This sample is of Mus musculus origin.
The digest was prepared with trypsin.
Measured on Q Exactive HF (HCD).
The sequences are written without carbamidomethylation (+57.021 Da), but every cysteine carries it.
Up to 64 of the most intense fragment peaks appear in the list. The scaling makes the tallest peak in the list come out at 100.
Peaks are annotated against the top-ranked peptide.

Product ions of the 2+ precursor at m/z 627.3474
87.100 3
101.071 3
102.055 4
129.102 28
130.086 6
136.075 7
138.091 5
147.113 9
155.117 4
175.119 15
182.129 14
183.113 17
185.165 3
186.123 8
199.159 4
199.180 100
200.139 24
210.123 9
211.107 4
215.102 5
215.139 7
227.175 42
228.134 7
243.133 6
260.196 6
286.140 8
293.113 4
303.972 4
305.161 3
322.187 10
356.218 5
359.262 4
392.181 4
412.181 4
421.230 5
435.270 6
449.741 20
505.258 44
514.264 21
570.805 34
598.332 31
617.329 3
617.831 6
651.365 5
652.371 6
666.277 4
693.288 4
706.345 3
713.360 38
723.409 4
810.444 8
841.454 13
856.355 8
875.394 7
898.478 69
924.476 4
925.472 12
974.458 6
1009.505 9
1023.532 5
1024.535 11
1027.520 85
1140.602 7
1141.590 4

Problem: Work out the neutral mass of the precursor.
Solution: 1252.680 Da; that is (m/z − 1.00728) times 2.

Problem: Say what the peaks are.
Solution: y1+ 175.119, y2+ 322.187, y3+ 435.270, y4+ 598.332, y5+ 713.360, y6+ 841.454, y6++ 421.230, y7+ 898.478, y7++ 449.741, y8+ 1027.520, y8++ 514.264, y9+ 1140.602, y9++ 570.805, b2+ 227.175, b3+ 356.218, y2-NH3+ 305.161, y8-H2O+ 1009.505, y8-H2O++ 505.258, a2+ 199.180, internal-GK 186.123, internal-LE-CO 215.139, internal-LE 243.133, internal-DYI 392.181, E immonium 102.055, Y immonium 136.075

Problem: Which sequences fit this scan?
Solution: LLEGKDYIFR
Confidence in the match: 0.99

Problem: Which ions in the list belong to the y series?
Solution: y1, y2, y3, y4, y5, y6, y7, y8 and y9.